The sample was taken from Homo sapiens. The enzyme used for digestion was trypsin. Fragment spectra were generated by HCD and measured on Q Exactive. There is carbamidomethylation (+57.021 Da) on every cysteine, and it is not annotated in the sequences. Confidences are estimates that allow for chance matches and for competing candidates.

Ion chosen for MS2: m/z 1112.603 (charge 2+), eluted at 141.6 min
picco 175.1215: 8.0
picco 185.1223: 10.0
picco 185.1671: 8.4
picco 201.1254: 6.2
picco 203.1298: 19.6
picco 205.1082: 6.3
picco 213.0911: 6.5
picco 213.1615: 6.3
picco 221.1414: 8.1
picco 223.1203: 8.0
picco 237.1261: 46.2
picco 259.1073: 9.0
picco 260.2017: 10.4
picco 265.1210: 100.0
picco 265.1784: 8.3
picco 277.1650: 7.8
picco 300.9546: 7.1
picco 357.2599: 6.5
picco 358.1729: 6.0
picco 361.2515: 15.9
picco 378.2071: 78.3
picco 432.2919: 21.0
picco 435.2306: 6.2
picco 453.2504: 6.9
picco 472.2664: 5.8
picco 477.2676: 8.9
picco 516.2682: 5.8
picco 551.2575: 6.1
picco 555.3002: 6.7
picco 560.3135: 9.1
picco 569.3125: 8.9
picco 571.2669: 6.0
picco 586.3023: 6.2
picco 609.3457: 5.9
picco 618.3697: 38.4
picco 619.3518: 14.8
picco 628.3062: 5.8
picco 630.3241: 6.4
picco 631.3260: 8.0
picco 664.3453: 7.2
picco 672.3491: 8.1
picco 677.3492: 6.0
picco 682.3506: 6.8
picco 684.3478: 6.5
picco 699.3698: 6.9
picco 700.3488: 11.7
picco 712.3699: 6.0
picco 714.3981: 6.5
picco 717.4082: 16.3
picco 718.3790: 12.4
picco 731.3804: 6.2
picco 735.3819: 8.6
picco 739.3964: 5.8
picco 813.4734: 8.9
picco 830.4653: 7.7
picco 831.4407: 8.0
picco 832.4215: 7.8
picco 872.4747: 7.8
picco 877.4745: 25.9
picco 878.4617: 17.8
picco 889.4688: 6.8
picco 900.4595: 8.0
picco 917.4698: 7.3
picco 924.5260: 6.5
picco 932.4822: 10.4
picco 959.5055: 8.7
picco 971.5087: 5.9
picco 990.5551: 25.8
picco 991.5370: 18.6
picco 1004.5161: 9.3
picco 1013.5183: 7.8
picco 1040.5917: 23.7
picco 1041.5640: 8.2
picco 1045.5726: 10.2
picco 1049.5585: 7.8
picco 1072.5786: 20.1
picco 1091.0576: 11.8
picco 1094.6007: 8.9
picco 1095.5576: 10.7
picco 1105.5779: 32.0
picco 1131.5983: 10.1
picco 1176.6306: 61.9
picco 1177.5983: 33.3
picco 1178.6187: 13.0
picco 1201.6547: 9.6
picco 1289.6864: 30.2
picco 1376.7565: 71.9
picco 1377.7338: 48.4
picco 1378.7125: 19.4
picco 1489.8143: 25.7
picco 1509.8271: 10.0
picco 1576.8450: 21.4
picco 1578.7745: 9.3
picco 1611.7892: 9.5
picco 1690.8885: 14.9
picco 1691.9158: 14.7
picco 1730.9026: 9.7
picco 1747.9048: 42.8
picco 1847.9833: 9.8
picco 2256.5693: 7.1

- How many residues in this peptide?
  20 residues in total.

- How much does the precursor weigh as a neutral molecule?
  Neutral mass: 2223.191 Da; formula: (m/z − 1.00728) × 2.

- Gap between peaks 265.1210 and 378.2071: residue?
  Observed 113.0861, residue mass 113.0841, matched to leucine or isoleucine (L/I).

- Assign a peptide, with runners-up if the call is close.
  TYLVGNSLSLADLCVWATLK
ID confidence: 99%
Lower-ranked matches: none close

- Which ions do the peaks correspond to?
  260.2017 y2 +LK; 361.2515 y3 +T; 432.2919 y4 +A; 618.3697 y5 +W; 877.4745 y7 +CV; 990.5551 y8 +L; 1105.5779 y9 +D; 1176.6306 y10 +A; 1289.6864 y11 +L; 1376.7565 y12 +S; 1489.8143 y13 +L; 1576.8450 y14 +S; 1690.8885 y15 +N; 1747.9048 y16 +G; 265.1210 b2 +TY; 378.2071 b3 +L; 477.2676 b4 +V; 735.3819 b7 +GNS; 1730.9026 y16-NH3; 971.5087 y18-H2O²⁺; 630.3241 b6-H2O; 631.3260 b6-NH3; 830.4653 b8-H2O; 831.4407 b8-NH3; 917.4698 b9-H2O; 237.1261 a2; 185.1671 internal-LV-CO; 201.1254 internal-SL; 213.1615 internal-LV; 259.1073 internal-GNS; 358.1729 internal-VGNS

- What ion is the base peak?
  At m/z 265.1210 the ion is b2, which denotes the first 2 residues (TY), charge 1+.

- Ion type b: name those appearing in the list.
  b2, b3, b4 and b7.

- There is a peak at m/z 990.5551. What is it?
  At m/z 990.5551 the ion is y8, which denotes the last 8 residues (LCVWATLK), charge 1+.

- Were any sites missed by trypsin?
  Missed cleavages: none.